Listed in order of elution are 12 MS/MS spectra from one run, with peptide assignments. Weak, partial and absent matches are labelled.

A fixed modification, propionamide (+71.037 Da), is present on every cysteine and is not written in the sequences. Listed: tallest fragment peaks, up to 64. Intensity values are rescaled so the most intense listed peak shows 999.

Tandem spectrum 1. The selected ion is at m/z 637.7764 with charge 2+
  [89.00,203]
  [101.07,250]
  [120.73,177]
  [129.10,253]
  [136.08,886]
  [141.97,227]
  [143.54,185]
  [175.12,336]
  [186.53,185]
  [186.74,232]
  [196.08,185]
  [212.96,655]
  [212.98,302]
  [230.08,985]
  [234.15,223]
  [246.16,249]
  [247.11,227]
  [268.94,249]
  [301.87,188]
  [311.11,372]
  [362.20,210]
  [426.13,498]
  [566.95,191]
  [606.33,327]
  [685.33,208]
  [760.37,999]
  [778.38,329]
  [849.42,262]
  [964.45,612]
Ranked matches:
1. YM[Oxidation]DAW[Oxidation]NTVSR (confidence 35%)
Assignments: 175.12: y1 | 778.38: y6 | 849.42: y7 | 964.45: y8 | 311.11: b2 | 426.13: b3 | 760.37: y6-18 | 247.11: b2-64 | 136.08: Imm-Y

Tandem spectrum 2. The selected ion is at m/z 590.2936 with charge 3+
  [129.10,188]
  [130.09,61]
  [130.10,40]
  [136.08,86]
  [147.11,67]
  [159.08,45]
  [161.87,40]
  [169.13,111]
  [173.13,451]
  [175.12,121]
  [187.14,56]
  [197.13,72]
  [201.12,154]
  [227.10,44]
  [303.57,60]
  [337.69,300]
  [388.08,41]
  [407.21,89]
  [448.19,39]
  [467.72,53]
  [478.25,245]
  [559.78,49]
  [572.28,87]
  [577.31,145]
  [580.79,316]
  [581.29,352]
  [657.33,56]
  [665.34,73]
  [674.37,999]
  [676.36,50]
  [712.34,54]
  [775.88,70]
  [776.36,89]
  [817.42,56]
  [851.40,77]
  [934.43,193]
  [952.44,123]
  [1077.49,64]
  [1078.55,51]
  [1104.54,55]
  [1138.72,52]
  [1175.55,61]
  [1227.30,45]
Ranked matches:
1. TVQQHAGETE[Methyl]PVATMR (confidence 90%)
Theoretical neutral mass: 1767.8574 Da
Share of listed intensity explained: 68%
Backbone bonds with an ion: 10 of 15
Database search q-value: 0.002
Assignments: 175.12: y1 | 407.21: y3 | 478.25: y4 | 577.31: y5 | 674.37: y6 | 337.69: y6^2 | 817.42: y7 | 1104.54: y10 | 1175.55: y11 | 201.12: b2 | 665.34: b6 | 851.40: b8 | 952.44: b9 | 657.33: y6-17 | 712.34: y13-17^2 | 775.88: y14-18^2 | 776.36: y14-17^2 | 934.43: b9-18 | 467.72: b9-18^2 | 1077.49: b10-18 | 173.13: a2 | 169.13: PV-28 internal | 197.13: PV internal

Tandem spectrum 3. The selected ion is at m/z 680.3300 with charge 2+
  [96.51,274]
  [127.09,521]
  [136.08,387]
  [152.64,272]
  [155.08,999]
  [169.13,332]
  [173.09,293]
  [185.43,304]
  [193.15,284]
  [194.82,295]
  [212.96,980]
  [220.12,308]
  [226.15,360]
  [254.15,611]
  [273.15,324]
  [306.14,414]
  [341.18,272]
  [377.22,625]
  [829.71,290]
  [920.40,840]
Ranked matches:
1. GPVSVGIDASHSSF (confidence 85%)
Theoretical neutral mass: 1358.6466 Da
Share of listed intensity explained: 40%
Backbone bonds with an ion: 4 of 13
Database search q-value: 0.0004
Assignments: 920.40: y9 | 155.08: b2 | 254.15: b3 | 341.18: b4 | 127.09: a2 | 226.15: a3

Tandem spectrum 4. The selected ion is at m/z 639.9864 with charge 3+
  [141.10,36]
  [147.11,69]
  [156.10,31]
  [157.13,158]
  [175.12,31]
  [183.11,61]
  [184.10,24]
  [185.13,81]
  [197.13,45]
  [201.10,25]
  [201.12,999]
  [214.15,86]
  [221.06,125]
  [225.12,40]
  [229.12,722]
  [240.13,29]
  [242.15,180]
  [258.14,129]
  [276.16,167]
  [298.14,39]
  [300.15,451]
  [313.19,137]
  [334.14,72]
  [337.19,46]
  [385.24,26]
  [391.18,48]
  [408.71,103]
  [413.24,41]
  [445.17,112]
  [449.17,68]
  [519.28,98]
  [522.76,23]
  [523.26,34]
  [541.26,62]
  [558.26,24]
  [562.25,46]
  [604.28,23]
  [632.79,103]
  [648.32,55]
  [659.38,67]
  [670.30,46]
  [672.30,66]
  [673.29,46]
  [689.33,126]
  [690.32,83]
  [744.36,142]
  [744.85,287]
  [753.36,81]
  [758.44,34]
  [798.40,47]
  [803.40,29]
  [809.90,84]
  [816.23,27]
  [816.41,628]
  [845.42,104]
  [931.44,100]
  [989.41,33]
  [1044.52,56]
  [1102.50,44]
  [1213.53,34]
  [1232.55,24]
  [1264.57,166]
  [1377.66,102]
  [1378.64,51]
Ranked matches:
1. DLAIQLGM[Dioxidation]LDPAEKDEK (confidence 90%)
Theoretical neutral mass: 1916.9401 Da
Share of listed intensity explained: 84%
Backbone bonds with an ion: 14 of 16
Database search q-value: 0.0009
Assignments: 147.11: y1 | 276.16: y2 | 391.18: y3 | 519.28: y4 | 648.32: y5 | 816.41: y7 | 408.71: y7^2 | 931.44: y8 | 1044.52: y9 | 522.76: y9^2 | 604.28: y10^2 | 1264.57: y11 | 632.79: y11^2 | 1377.66: y12 | 689.33: y12^2 | 753.36: y13^2 | 809.90: y14^2 | 845.42: y15^2 | 229.12: b2 | 300.15: b3 | 413.24: b4 | 258.14: y2-18 | 798.40: y7-18 | 744.36: y13-18^2 | 744.85: y13-17^2 | 201.12: a2 | 385.24: a4 | 157.13: LA-28 internal | 185.13: LA internal | 214.15: IQ-28 internal | 221.06: GM[Dioxidation] internal | 242.15: IQ internal | 298.14: PAE internal | 313.19: AIQ internal | 334.14: LGM[Dioxidation] internal | 449.17: GM[Dioxidation]LD internal | 541.26: PAEKD internal | 670.30: PAEKDE internal

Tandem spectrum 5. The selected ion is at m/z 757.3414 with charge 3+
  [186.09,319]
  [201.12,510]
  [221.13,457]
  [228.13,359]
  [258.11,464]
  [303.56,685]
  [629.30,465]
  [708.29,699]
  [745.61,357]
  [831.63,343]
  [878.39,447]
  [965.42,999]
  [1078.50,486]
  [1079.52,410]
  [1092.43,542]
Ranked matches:
1. AADFWGSNNEVLSGLDMEEGK with an M+1 precursor (confidence 90%)
Theoretical neutral mass: 2268.0005 Da
Share of listed intensity explained: 55%
Backbone bonds with an ion: 6 of 20
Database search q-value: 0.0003
Assignments: 708.29: y6 | 878.39: y8 | 965.42: y9 | 1078.50: y10 | 258.11: b3 | 1092.43: b10 | 201.12: LS internal

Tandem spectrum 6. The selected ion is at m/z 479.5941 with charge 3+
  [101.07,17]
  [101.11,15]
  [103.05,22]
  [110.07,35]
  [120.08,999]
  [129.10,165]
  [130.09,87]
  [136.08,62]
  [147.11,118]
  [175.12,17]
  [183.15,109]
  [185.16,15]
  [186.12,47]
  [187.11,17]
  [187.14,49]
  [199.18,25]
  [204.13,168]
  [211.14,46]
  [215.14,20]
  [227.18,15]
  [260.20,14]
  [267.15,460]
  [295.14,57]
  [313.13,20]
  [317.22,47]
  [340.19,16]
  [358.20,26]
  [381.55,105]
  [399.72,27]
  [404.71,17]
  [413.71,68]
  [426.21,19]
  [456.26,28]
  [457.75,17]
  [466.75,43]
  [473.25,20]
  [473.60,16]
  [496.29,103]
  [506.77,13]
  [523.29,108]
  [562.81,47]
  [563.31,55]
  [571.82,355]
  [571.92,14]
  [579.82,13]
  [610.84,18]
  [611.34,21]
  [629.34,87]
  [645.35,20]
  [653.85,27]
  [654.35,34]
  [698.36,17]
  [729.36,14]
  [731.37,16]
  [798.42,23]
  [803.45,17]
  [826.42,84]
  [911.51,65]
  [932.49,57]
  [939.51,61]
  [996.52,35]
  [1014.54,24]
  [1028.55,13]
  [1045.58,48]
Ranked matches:
1. FFPLERW[Oxidation]QIGK (confidence 70%)
Assignments: 147.11: y1 | 204.13: y2 | 317.22: y3 | 803.45: y6 | 932.49: y7 | 466.75: y7^2 | 1045.58: y8 | 523.29: y8^2 | 571.82: y9^2 | 381.55: y9^3 | 645.35: y10^2 | 295.14: b2 | 129.10: y1-18 | 130.09: y1-17 | 186.12: y2-18 | 187.11: y2-17 | 457.75: y7-18^2 | 1028.55: y8-17 | 562.81: y9-18^2 | 563.31: y9-17^2 | 267.15: a2 | 473.60: precursor-18^3 | 183.15: PL-28 internal | 211.14: PL internal | 340.19: PLE internal | 496.29: PLER internal | 698.36: PLERW[Oxidation] internal | 826.42: PLERW[Oxidation]Q internal | 101.07: Imm-Q | 101.11: Imm-K | 120.08: Imm-F

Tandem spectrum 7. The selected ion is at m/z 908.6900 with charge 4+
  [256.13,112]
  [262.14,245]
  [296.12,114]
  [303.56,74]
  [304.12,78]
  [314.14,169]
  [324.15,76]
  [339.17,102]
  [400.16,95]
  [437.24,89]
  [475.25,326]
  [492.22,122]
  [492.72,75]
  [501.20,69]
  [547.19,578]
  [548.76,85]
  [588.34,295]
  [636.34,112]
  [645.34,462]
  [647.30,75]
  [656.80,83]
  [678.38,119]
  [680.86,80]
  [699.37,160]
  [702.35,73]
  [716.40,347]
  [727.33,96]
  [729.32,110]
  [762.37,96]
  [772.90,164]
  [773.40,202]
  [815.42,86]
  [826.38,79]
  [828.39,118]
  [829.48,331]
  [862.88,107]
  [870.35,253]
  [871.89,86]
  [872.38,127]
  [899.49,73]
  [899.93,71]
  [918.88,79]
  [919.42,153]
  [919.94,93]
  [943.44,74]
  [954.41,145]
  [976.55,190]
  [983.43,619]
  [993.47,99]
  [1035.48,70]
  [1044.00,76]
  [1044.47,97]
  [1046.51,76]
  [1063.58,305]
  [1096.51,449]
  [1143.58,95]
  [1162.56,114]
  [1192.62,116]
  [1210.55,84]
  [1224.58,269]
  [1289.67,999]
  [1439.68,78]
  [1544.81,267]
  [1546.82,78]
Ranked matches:
1. DHFM[Oxidation]PPELLQSQSDTLETPSAPESFIQINVDK with an M+2 precursor (confidence 95%)
Theoretical neutral mass: 3628.7243 Da
Share of listed intensity explained: 78%
Backbone bonds with an ion: 19 of 31
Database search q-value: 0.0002
Assignments: 262.14: y2 | 475.25: y4 | 588.34: y5 | 716.40: y6 | 829.48: y7 | 976.55: y8 | 1063.58: y9 | 1192.62: y10 | 1289.67: y11 | 645.34: y11^2 | 680.86: y12^2 | 1544.81: y14 | 772.90: y14^2 | 400.16: b3 | 547.19: b4 | 870.35: b7 | 983.43: b8 | 492.22: b8^2 | 1096.51: b9 | 548.76: b9^2 | 1224.58: b10 | 1439.68: b12 | 871.89: b15^2 | 699.37: y6-17 | 636.34: y11-18^2 | 647.30: b11-18^2 | 862.88: b15-18^2 | 919.42: b16-18^2 | 1210.55: b22-18^2 | 256.13: PSA internal | 296.12: PES-18 internal | 304.12: SDT internal | 314.14: PES internal | 324.15: PPE internal | 437.24: PPEL internal | 678.38: PPELLQ internal | 702.35: PESFIQ internal | 773.40: y14^2 iso1

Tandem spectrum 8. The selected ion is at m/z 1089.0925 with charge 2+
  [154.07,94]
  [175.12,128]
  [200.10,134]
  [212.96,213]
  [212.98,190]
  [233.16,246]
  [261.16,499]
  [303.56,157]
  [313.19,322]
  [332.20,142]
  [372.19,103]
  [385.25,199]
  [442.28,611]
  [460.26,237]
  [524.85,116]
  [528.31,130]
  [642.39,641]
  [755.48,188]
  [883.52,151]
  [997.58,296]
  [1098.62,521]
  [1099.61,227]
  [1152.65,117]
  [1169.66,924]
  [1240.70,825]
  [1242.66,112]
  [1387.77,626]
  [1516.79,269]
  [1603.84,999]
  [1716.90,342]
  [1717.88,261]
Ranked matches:
1. FLAQLSEFAATNQISLGPLR with an M+1 precursor (confidence 99%)
Theoretical neutral mass: 2175.1688 Da
Share of listed intensity explained: 85%
Backbone bonds with an ion: 16 of 19
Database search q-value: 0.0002
Assignments: 175.12: y1 | 385.25: y3 | 442.28: y4 | 642.39: y6 | 755.48: y7 | 883.52: y8 | 997.58: y9 | 1098.62: y10 | 1169.66: y11 | 1240.70: y12 | 1387.77: y13 | 1516.79: y14 | 1603.84: y15 | 1716.90: y16 | 261.16: b2 | 332.20: b3 | 460.26: b4 | 1717.88: b16-17 | 233.16: a2 | 200.10: AQ internal | 313.19: LAQ internal

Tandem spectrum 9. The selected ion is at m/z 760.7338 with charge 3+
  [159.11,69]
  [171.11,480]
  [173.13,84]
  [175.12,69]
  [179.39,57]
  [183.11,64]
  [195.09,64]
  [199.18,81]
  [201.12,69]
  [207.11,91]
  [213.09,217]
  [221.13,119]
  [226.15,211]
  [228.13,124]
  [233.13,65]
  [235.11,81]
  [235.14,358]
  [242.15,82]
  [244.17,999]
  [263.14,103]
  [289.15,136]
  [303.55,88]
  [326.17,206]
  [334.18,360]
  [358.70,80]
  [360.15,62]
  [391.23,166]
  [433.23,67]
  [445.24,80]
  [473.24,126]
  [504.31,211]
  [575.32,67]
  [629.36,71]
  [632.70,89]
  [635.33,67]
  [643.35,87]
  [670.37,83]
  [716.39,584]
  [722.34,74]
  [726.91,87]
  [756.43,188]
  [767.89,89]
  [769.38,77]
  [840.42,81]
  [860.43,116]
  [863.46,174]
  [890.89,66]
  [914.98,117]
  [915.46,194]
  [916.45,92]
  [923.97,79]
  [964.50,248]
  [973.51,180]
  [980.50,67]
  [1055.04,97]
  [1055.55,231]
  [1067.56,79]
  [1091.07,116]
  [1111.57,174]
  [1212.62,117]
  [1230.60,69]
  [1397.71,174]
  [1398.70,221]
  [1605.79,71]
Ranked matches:
1. VAYVQLAHGQTFTFPDLFPK with an M+1 precursor (confidence 99%)
Theoretical neutral mass: 2278.1786 Da
Share of listed intensity explained: 74%
Backbone bonds with an ion: 14 of 19
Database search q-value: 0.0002
Assignments: 244.17: y2 | 391.23: y3 | 504.31: y4 | 716.39: y6 | 358.70: y6^2 | 863.46: y7 | 964.50: y8 | 1111.57: y9 | 1212.62: y10 | 1397.71: y12 | 767.89: y13^2 | 1605.79: y14 | 923.97: y16^2 | 973.51: y17^2 | 1055.04: y18^2 | 171.11: b2 | 334.18: b3 | 1067.56: b10 | 226.15: y2-18 | 914.98: y16-18^2 | 915.46: y16-17^2 | 433.23: b8-17^2 | 1398.70: b13-18 | 195.09: HG internal | 207.11: AY-28 internal | 213.09: PD internal | 228.13: VQ internal | 235.11: AY internal | 235.14: YV-28 internal | 242.15: QL internal | 263.14: YV internal | 326.17: PDL internal | 360.15: FPD internal | 473.24: FPDL internal | 1055.55: y18^2 iso1

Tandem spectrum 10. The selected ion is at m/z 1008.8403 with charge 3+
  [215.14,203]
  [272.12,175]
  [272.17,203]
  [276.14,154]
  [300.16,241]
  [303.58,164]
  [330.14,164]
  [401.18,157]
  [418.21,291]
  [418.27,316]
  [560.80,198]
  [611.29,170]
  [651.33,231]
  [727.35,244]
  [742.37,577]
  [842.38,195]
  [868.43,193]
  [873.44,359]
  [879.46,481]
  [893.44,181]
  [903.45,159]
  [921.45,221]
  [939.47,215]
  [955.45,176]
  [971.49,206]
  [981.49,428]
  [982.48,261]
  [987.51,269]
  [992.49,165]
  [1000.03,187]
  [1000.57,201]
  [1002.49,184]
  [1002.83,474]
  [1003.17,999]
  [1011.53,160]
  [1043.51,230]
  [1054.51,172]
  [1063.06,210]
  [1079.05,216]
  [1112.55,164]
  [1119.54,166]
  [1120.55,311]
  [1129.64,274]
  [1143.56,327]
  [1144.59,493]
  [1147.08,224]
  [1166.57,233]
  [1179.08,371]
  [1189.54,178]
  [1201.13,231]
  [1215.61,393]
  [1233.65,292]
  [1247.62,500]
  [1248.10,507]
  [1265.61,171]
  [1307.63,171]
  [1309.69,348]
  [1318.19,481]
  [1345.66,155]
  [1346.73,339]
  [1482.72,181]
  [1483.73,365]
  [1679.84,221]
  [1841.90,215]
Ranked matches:
1. QFAAIHAEAPEFVEM[Oxidation]SVEQEILVTGIK + a sodium ion in place of a proton (+21.982 Da) (site open) (confidence 40%)
Assignments: 418.27: y4 | 1129.64: y10 | 1043.51: y18^2 | 1079.05: y19^2 | 1143.56: y20^2 | 1179.08: y21^2 | 1247.62: y22^2 | 893.44: y24^3 | 276.14: b2 | 418.21: b4 | 868.43: b8 | 939.47: b9 | 1011.53: y18-64^2 | 1147.08: y21-64^2 | 1215.61: y22-64^2 | 330.14: b3-17 | 401.18: b4-17 | 651.33: b6-17 | 921.45: b9-18 | 1189.54: b21-17^2 | 1345.66: b24-18^2 | 987.51: precursor-64^3 | 1002.83: precursor-18^3 | 1003.17: precursor-17^3 | 272.12: AEA internal

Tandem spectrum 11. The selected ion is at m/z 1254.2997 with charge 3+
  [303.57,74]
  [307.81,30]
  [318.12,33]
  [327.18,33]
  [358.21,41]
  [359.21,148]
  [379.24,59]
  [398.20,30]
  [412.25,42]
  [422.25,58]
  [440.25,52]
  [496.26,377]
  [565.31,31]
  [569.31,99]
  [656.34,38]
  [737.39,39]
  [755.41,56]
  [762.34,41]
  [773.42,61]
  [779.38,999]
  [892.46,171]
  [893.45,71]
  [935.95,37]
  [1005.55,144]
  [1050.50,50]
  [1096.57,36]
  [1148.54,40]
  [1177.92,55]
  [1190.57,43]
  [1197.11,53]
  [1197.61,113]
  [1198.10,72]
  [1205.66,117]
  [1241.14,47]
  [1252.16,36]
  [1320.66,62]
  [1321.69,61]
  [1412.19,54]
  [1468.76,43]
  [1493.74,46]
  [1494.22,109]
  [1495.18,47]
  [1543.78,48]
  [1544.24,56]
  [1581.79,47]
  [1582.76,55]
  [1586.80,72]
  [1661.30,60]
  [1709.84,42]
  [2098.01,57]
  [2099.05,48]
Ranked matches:
1. AGTPLFSVYDDLSPVVTTWQNFDSLLIPADHPSR with an M+2 precursor (confidence 90%)
Theoretical neutral mass: 3757.8628 Da
Share of listed intensity explained: 68%
Backbone bonds with an ion: 14 of 33
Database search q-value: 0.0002
Assignments: 359.21: y3 | 496.26: y4 | 779.38: y7 | 892.46: y8 | 1005.55: y9 | 1205.66: y11 | 1581.79: y14 | 1709.84: y15 | 2098.01: y18 | 1197.11: y21^2 | 1412.19: y25^2 | 1493.74: y26^2 | 1586.80: y28^2 | 440.25: b5 | 773.42: b8 | 762.34: y7-17 | 422.25: b5-18 | 569.31: b6-18 | 656.34: b7-18 | 755.41: b8-18 | 1148.54: b11-18 | 412.25: a5 | 358.21: PLF internal | 1197.61: y21^2 iso1

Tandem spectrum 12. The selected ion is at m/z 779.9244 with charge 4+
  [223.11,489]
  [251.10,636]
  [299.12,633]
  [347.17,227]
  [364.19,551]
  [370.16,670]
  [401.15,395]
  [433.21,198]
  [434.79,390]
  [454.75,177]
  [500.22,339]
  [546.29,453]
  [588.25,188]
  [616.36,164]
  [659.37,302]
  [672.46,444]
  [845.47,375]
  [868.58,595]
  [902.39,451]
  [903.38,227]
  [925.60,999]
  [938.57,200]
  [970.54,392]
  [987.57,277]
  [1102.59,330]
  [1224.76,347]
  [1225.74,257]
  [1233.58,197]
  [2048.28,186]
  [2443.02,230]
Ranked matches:
1. SYLLSLPMGDVPIDGM[Oxidation]SVADLGPVVLSLLK with an M+1 precursor (confidence 50%)
2. SYLLSLPM[Oxidation]GDVPIDGMSVADLGPVVLSLLK with an M+1 precursor (confidence 5%)
The site of the modification is ambiguous.
Assignments for the leading candidate: 672.46: y6 | 868.58: y8 | 434.79: y8^2 | 925.60: y9 | 1224.76: y12 | 970.54: y19^2 | 251.10: b2 | 364.19: b3 | 546.29: b5-18 | 659.37: b6-18 | 223.11: a2 | 401.15: PMGD internal | 500.22: PMGDV internal

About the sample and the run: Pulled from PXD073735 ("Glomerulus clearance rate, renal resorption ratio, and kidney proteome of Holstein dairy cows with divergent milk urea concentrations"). The biological source of the sample is Bos taurus. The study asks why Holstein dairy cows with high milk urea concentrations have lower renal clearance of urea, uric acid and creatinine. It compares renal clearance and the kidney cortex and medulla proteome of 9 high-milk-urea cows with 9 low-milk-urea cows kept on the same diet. Conditions of this sample: strain: German Holstein; material: kidney cortex and medulla; medium: total mixed ration, 15% crude protein. The sample was digested using trypsin. What were the spectra measured on? Q Exactive HF.